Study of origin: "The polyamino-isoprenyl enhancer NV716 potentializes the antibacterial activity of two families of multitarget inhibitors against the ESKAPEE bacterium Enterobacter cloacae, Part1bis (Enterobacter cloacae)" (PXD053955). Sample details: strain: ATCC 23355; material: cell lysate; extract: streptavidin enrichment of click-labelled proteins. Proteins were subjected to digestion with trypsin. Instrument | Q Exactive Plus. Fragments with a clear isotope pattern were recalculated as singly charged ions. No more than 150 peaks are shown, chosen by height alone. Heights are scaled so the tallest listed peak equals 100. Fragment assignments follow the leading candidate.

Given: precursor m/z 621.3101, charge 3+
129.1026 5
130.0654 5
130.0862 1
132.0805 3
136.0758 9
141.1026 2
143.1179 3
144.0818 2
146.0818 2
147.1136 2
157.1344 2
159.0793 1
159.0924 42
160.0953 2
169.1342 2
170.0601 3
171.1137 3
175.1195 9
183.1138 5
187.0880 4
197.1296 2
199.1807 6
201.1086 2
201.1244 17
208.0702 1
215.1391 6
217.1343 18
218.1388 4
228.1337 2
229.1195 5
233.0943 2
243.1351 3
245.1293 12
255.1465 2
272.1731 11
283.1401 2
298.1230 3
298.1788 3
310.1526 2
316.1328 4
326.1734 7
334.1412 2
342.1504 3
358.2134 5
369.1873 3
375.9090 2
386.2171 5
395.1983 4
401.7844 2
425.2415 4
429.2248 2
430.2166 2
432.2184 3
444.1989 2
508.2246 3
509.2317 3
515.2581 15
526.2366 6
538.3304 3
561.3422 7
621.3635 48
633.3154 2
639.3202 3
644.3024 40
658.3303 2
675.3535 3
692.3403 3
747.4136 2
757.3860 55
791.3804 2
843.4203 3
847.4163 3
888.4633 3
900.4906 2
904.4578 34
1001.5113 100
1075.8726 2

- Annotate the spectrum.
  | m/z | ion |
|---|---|
| 175.1195 | y1 |
| 272.1731 | y2 |
| 386.2171 | y3 |
| 515.2581 | y4 |
| 644.3024 | y5 |
| 757.3860 | y6 |
| 904.4578 | y7 |
| 1001.5113 | y8 |
| 229.1195 | b2 |
| 255.1465 | y2-NH3 |
| 369.1873 | y3-NH3 |
| 342.1504 | b3-H2O |
| 201.1244 | a2 |
| 197.1296 | int. TL-H2O |
| 215.1391 | int. TL |
| 217.1343 | int. PF-CO |
| 233.0943 | int. MT |
| 243.1351 | int. LE |
| 245.1293 | int. PF |
| 316.1328 | int. MTT-H2O |
| 334.1412 | int. MTT |
| 358.2134 | int. PFL |
| 159.0924 | imm W |
| 160.0953 | imm W iso1 |
| 218.1388 | int. PF-CO iso1 |

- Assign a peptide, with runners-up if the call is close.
  * EVMTTLWPFLEENPR: confident, 99%

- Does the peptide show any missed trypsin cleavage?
  Zero.

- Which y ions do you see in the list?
  y1, y2, y3, y4, y5, y6, y7 and y8.